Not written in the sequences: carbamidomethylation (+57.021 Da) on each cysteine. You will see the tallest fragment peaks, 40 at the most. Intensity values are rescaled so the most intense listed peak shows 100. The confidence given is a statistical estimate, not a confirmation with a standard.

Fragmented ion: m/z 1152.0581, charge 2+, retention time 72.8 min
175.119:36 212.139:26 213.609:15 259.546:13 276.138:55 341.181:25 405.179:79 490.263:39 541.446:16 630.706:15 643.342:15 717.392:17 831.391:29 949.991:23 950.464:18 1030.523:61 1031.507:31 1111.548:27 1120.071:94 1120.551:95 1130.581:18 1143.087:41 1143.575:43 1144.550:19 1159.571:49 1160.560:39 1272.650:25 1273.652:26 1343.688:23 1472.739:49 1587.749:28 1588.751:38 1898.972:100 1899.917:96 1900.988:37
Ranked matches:
1. M(ox)KEPTLDEAIEGQQQVTVDR (confidence 0.99)
Modifications: oxidation on M1 | Molecular formula: C95H159N27O37S | Calculated monoisotopic mass: 2302.1111 Da | Mass error: -4.1 ppm | Bonds covered: 11 of 19 | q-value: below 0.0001 | From protein: DEAD-box ATP-dependent RNA helicase CshA (cshA, A0ABM5M4I0) | Residues: 367-386 | Organism: Bacillus atrophaeus | Measured neutral mass: 2302.102 Da
Annotation:
y17 1898.972
parent-CH4SO++ 1120.071
b3 405.179
y9 1030.523
b2 276.138
y13 1472.739
y10 1159.571
y4 490.263
y14 13C 1588.751
y1 175.119
b7 831.391
y14 1587.749
y11 13C 1273.652
b2-CH4SO 212.139
y11 1272.650
b3-CH4SO 341.181
y12 1343.688
y17++ 949.991
b10 1144.550
y6 717.392

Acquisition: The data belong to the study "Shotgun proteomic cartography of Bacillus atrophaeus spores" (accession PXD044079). The sample was sourced from Bacillus atrophaeus ATCC 9372. Sample details: strain: ATCC 9372; material: spores; extract: SDS-PAGE single band, trypsin digest. Proteins were digested with trypsin. Run on Q Exactive HF.